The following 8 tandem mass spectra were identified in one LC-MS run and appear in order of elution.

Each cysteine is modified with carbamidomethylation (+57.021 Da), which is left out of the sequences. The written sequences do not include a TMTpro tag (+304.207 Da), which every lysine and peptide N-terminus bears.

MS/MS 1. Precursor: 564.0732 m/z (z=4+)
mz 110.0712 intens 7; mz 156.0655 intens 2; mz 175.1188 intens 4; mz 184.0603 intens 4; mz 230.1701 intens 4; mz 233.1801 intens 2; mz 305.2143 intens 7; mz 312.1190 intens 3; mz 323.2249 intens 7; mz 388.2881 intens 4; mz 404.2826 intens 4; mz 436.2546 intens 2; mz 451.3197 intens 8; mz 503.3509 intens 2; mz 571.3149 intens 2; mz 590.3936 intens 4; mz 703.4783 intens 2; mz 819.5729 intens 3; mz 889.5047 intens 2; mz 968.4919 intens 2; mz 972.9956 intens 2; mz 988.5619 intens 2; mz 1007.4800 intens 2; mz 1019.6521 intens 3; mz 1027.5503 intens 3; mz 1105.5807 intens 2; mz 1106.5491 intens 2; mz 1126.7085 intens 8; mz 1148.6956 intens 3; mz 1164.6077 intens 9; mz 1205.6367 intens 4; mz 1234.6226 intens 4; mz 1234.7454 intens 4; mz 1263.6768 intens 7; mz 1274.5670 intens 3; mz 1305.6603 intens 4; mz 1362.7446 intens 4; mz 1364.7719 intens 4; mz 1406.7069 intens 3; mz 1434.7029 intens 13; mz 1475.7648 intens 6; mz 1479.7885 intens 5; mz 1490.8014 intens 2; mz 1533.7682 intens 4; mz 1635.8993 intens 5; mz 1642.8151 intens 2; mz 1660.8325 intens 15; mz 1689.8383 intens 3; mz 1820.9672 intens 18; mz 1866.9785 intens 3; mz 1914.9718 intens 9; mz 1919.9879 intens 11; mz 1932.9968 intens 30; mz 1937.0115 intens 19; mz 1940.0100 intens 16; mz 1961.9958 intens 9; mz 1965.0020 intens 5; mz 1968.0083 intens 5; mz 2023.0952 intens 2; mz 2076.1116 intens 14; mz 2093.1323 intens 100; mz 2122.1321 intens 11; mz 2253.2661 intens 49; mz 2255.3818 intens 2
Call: VVDRDSEEAEVIRK (fairly high, 90%)
Elemental formula: C84[13C]14H167N23[15N]4O32 | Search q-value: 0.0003 | From protein: Poly [ADP-ribose] polymerase 1 (Parp1, P27008)
Peak labels: 305.2143 is whole tag | 404.2826 is b1 | 436.2546 is b5-H2O^2 | 451.3197 is y1 | 503.3509 is b2 | 703.4783 is y3-NH3 | 819.5729 is y4 | 889.5047 is b5 | 1019.6521 is y6 | 1105.5807 is b7 | 1148.6956 is y7 | 1234.6226 is b8 | 1305.6603 is b9 | 1364.7719 is y9 | 1406.7069 is a10 | 1434.7029 is b10 | 1479.7885 is y10 | 1533.7682 is b11 | 1635.8993 is y11 | 2253.2661 is precursor

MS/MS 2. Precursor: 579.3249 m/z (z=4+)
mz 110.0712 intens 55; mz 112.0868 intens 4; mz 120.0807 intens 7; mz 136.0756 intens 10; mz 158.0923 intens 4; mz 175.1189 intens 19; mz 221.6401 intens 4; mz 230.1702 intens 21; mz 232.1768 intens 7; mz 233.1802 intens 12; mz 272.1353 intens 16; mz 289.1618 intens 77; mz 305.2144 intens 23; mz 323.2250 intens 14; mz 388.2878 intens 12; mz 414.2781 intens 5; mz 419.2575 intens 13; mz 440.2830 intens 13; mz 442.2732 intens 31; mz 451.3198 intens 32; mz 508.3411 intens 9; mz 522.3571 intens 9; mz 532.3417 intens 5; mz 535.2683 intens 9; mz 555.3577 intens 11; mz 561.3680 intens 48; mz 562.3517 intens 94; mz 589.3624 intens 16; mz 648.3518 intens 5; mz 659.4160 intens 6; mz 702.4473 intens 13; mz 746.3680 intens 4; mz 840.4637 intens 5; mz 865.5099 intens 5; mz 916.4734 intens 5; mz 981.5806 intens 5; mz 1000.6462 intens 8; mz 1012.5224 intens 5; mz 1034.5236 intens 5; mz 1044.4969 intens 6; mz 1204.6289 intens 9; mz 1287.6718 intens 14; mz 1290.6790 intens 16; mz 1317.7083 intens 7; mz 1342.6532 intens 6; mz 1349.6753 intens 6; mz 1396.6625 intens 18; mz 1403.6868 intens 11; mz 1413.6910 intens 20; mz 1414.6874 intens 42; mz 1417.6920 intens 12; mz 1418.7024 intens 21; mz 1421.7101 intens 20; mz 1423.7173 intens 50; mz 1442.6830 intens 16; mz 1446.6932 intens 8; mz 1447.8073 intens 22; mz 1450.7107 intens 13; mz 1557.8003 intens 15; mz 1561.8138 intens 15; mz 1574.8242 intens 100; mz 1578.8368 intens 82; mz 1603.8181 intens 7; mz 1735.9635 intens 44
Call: HIIQNALAHCCLAGK (fairly high, 90%)
Elemental formula: C88[13C]14H170N26[15N]4O26S2 | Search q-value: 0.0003 | From protein: Calmodulin-regulated spectrin-associated protein 2 (Camsap2, D4AEC2)
Peak labels: 110.0712 is imm. H | 221.6401 is b1^2 | 305.2144 is whole tag | 414.2781 is a1 | 442.2732 is b1 | 451.3198 is y1 | 508.3411 is y2 | 555.3577 is b2 | 561.3680 is y3-H2O | 562.3517 is y3-NH3 | 981.5806 is b6 | 1012.5224 is y6

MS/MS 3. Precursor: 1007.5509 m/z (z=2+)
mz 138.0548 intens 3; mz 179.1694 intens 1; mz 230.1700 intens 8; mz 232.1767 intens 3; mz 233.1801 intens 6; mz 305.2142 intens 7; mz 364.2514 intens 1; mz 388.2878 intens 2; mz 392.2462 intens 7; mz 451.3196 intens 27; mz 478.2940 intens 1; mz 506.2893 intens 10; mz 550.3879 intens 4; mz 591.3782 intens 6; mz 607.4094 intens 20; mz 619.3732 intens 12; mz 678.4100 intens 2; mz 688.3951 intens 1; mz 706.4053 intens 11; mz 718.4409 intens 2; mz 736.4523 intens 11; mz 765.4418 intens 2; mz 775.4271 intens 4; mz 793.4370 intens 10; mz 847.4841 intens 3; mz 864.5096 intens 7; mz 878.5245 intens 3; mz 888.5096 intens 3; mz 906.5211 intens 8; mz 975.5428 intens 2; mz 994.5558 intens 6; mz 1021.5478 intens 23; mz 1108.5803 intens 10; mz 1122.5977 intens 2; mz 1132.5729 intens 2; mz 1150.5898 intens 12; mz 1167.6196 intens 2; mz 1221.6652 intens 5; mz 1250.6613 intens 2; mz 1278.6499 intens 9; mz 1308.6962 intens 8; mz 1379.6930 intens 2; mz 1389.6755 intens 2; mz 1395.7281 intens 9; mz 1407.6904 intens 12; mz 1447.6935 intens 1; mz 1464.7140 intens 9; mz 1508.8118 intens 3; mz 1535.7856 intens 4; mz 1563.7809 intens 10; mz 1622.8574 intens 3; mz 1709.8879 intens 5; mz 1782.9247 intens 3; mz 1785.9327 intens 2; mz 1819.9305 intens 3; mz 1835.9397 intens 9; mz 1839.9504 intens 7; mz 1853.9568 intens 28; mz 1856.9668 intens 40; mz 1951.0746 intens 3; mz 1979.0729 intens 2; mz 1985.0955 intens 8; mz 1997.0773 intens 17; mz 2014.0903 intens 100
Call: SNLSSLDEQEGVK (high, 99%)
Elemental formula: C73[13C]14H146N18[15N]4O31 | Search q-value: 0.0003 | From protein: gamma-glutamylcyclotransferase (Ggct, D3ZPV8)
Peak labels: 305.2142 is whole tag | 364.2514 is a1 | 392.2462 is b1 | 451.3196 is y1 | 478.2940 is a2 | 506.2893 is b2 | 550.3879 is y2 | 591.3782 is a3 | 607.4094 is y3 | 619.3732 is b3 | 678.4100 is a4 | 688.3951 is b4-H2O | 706.4053 is b4 | 718.4409 is y4-H2O | 736.4523 is y4 | 765.4418 is a5 | 775.4271 is b5-H2O | 793.4370 is b5 | 847.4841 is y5-NH3 | 864.5096 is y5 | 878.5245 is a6 | 888.5096 is b6-H2O | 906.5211 is b6 | 975.5428 is y6-H2O | 1021.5478 is b7 | 1108.5803 is y7 | 1122.5977 is a8 | 1132.5729 is b8-H2O | 1150.5898 is b8 | 1221.6652 is y8 | 1250.6613 is a9 | 1278.6499 is b9 | 1308.6962 is y9 | 1379.6930 is a10 | 1389.6755 is b10-H2O | 1395.7281 is y10 | 1407.6904 is b10 | 1447.6935 is b11-NH3 | 1464.7140 is b11 | 1508.8118 is y11 | 1535.7856 is a12 | 1563.7809 is b12 | 1622.8574 is y12 | 2014.0903 is precursor

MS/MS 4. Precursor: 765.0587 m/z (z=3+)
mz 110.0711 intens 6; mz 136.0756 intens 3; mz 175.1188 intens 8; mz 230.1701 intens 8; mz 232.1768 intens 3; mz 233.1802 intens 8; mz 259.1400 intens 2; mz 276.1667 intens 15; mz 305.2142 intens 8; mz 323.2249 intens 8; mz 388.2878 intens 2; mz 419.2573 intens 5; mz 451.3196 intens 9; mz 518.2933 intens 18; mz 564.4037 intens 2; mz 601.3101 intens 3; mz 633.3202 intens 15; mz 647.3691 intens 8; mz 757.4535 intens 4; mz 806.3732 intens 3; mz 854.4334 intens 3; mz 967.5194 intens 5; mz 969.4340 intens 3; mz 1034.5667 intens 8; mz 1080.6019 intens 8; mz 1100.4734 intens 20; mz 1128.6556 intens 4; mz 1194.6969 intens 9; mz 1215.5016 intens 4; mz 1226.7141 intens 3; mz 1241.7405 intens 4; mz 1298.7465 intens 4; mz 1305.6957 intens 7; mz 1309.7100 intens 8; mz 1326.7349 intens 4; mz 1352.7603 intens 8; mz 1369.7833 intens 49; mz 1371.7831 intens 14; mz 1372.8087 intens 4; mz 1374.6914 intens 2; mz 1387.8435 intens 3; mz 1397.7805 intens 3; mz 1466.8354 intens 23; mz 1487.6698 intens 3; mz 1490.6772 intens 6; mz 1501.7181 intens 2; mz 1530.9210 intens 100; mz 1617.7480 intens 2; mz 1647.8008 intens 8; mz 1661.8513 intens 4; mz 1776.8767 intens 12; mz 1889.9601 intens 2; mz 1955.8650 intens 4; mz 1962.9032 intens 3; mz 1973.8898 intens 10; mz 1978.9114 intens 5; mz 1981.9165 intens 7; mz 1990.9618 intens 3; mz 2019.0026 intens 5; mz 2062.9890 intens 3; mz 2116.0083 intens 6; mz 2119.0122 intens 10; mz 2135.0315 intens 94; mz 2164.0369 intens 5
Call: NLDKDMYGDDLETR (fairly high, 90%)
Elemental formula: C85[13C]14H159N21[15N]4O34S | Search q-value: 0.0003 | From protein: SNW domain-containing protein 1 (Snw1, D4A8G7)
Peak labels: 136.0756 is imm. Y | 175.1188 is y1 | 259.1400 is y2-NH3 | 276.1667 is y2 | 305.2142 is whole tag | 419.2573 is b1 | 518.2933 is y4 | 633.3202 is y5 | 647.3691 is b3 | 1194.6969 is b5

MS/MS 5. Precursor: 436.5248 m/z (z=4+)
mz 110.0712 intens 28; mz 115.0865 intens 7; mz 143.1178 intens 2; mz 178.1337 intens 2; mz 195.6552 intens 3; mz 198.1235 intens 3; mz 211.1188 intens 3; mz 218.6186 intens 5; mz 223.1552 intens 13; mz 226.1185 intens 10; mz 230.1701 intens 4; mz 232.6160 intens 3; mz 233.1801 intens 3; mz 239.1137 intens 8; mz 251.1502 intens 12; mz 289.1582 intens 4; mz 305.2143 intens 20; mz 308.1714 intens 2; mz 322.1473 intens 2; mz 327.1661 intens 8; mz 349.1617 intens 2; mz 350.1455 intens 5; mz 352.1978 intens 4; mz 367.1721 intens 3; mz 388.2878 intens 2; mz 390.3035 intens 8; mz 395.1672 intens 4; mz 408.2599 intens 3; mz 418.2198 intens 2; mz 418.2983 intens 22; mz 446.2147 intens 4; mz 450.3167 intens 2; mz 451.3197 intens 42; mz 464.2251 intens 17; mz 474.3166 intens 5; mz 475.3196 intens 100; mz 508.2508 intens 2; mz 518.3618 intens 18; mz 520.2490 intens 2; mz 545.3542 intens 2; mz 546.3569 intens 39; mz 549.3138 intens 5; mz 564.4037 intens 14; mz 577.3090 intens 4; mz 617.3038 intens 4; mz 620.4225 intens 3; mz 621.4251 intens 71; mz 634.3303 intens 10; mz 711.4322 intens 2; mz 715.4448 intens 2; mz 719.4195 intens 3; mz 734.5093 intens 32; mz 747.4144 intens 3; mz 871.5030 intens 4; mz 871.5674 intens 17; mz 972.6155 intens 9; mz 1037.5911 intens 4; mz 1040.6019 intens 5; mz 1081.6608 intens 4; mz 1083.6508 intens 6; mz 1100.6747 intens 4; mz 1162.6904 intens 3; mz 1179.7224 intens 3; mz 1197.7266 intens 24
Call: LGAPQTHLGLK (high, 99%)
Elemental formula: C67[13C]14H137N17[15N]4O20 | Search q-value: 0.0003
Peak labels: 110.0712 is imm. H | 198.1235 is int(PQ-CO) | 211.1188 is int(TH-CO) | 223.1552 is int(HL-CO) | 226.1185 is int(PQ) | 239.1137 is int(TH) | 251.1502 is int(HL) | 305.2143 is whole tag | 308.1714 is int(HLG) | 327.1661 is int(PQT) | 349.1617 is int(QTH-H2O) | 352.1978 is int(THL) | 367.1721 is int(QTH) | 390.3035 is a1 | 418.2983 is b1 | 451.3197 is y1 | 464.2251 is int(PQTH) | 475.3196 is b2 | 518.3618 is a3 | 546.3569 is b3 | 564.4037 is y2 | 577.3090 is int(PQTHL) | 621.4251 is y3 | 634.3303 is int(PQTHLG) | 734.5093 is y4 | 871.5674 is y5 | 972.6155 is y6 | 1083.6508 is y7-NH3 | 1100.6747 is y7 | 1179.7224 is y8-H2O | 1197.7266 is y8

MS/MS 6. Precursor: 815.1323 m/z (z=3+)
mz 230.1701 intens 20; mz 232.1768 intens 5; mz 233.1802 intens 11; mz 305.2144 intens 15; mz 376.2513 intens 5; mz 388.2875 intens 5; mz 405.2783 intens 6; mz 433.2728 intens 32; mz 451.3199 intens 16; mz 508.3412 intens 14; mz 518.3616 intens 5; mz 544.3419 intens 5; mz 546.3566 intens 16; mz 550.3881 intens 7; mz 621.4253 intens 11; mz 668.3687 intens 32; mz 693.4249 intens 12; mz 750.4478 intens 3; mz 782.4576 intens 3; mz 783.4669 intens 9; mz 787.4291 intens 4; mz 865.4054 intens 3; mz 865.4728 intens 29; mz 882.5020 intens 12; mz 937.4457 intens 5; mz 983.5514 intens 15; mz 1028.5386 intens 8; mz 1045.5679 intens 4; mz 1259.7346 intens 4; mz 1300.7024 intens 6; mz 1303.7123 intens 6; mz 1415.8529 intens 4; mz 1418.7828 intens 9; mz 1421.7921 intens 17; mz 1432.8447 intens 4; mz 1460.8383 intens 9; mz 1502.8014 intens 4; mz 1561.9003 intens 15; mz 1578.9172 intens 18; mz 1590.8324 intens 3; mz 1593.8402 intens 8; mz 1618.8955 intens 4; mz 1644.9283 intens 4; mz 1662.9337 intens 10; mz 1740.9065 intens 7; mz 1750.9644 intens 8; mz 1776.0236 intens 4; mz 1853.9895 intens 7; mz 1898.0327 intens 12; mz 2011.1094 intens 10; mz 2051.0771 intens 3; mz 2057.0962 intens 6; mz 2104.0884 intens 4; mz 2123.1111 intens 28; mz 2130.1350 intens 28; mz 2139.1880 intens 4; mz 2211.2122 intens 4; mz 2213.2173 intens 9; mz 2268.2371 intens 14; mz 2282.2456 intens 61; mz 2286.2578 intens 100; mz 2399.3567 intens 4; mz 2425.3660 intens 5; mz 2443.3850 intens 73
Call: QIFGDYKTTICGK (high, 99%)
Elemental formula: C92[13C]21H182N20[15N]6O30S | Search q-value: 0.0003
Peak labels: 305.2144 is whole tag | 405.2783 is a1 | 433.2728 is b1 | 451.3199 is y1 | 508.3412 is y2 | 518.3616 is a2 | 546.3566 is b2 | 668.3687 is y3 | 693.4249 is b3 | 750.4478 is b4 | 865.4728 is b5 | 882.5020 is y5 | 983.5514 is y6 | 1028.5386 is b6 | 1415.8529 is y7 | 1432.8447 is a7 | 1460.8383 is b7 | 1578.9172 is y8 | 1644.9283 is b9-H2O | 1662.9337 is b9 | 1750.9644 is y10 | 1776.0236 is b10 | 1898.0327 is y11 | 2011.1094 is y12 | 2443.3850 is precursor

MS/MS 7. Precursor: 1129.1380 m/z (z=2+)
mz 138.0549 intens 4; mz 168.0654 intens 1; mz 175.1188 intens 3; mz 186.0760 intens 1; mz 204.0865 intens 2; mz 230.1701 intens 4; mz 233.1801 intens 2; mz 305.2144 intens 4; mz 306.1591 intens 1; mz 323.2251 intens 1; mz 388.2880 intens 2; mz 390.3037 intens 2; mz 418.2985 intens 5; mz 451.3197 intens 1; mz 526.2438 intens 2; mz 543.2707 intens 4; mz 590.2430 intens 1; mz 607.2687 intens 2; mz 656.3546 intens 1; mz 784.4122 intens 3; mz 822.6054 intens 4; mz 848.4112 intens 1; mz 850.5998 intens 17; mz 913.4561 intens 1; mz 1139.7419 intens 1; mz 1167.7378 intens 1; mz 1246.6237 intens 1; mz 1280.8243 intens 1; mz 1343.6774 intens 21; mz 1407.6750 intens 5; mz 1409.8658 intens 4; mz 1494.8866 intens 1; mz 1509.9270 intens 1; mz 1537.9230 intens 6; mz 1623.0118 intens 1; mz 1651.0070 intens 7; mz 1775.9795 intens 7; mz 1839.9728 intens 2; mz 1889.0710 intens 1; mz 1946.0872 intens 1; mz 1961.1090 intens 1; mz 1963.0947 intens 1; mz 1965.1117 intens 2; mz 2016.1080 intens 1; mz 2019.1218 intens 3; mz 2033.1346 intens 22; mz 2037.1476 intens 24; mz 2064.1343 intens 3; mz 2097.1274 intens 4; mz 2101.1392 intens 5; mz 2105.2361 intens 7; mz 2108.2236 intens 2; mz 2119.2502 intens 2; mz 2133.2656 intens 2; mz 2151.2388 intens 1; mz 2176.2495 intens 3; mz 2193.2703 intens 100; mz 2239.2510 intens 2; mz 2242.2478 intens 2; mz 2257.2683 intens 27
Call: LKPGYLEQLPGM(+15.99)MR (fairly high, 95%)
Elemental formula: C89[13C]14H171N21[15N]4O26S2 | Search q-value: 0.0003
Peak labels: 175.1188 is y1 | 305.2144 is whole tag | 306.1591 is y2 | 390.3037 is a1 | 418.2985 is b1 | 543.2707 is y5-CH4SO | 590.2430 is y5-NH3 | 607.2687 is y5 | 656.3546 is y6-CH4SO | 784.4122 is y7-CH4SO | 822.6054 is a2 | 848.4112 is y7 | 850.5998 is b2 | 913.4561 is y8-CH4SO | 1139.7419 is a5 | 1167.7378 is b5 | 1246.6237 is y11-CH4SO | 1280.8243 is b6 | 1343.6774 is y12-CH4SO | 1407.6750 is y12 | 1409.8658 is b7 | 1509.9270 is a8 | 1537.9230 is b8 | 1623.0118 is a9 | 1651.0070 is b9 | 1775.9795 is y13-CH4SO | 1839.9728 is y13 | 2257.2683 is precursor

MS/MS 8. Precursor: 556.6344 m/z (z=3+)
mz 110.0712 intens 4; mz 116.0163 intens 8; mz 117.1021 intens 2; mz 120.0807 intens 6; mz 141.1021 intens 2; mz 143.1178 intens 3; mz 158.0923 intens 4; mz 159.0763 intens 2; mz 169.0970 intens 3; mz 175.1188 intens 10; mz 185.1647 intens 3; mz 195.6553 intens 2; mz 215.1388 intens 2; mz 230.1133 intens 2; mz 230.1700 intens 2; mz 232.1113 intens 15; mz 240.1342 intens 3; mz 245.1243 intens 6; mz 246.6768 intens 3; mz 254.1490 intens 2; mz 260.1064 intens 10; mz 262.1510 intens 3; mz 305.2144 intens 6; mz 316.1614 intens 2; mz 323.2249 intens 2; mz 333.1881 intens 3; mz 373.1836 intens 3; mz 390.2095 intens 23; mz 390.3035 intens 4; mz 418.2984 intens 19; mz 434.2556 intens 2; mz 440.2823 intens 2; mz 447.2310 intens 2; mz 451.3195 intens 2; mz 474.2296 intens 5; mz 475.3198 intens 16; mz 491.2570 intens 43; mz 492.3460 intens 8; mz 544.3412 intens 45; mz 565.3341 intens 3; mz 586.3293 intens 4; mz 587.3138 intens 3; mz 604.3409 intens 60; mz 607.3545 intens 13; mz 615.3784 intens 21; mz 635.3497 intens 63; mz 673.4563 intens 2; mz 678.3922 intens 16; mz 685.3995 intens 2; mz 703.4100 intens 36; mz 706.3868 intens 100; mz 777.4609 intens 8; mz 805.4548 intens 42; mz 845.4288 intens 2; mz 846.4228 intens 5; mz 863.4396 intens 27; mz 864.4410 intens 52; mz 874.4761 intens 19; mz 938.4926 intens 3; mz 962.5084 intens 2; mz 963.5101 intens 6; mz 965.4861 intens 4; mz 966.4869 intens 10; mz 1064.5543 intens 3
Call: LGCAVCVLTGASR (high, 99%)
Elemental formula: C63[13C]7H123N19[15N]2O21S2 | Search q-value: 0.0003 | From protein: Sepiapterin reductase (Spr, P18297)
Peak labels: 158.0923 is y1-NH3 | 159.0763 is int(TG) | 175.1188 is y1 | 215.1388 is int(LT) | 230.1133 is int(TGA) | 232.1113 is int(VC-CO) | 245.1243 is y2-NH3 | 260.1064 is int(VC) | 262.1510 is y2 | 305.2144 is whole tag | 316.1614 is y3-NH3 | 333.1881 is y3 | 373.1836 is y4-NH3 | 390.2095 is y4 | 390.3035 is a1 | 418.2984 is b1 | 474.2296 is y5-NH3 | 475.3198 is b2 | 491.2570 is y5 | 586.3293 is y6-H2O | 587.3138 is y6-NH3 | 604.3409 is y6 | 607.3545 is a3 | 635.3497 is b3 | 678.3922 is a4 | 685.3995 is y7-H2O | 703.4100 is y7 | 706.3868 is b4 | 777.4609 is a5 | 805.4548 is b5 | 845.4288 is y8-H2O | 863.4396 is y8 | 962.5084 is y9 | 965.4861 is b6 | 1064.5543 is b7

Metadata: Derived from Rattus norvegicus. Conditions of this sample: material: hippocampus; time: aged (70 weeks old at start); tmt mix: ethanol gavage and water gavage rats; fraction: 18. The peptides come from proteins digested with trypsin. Spectrometer: Q Exactive HF.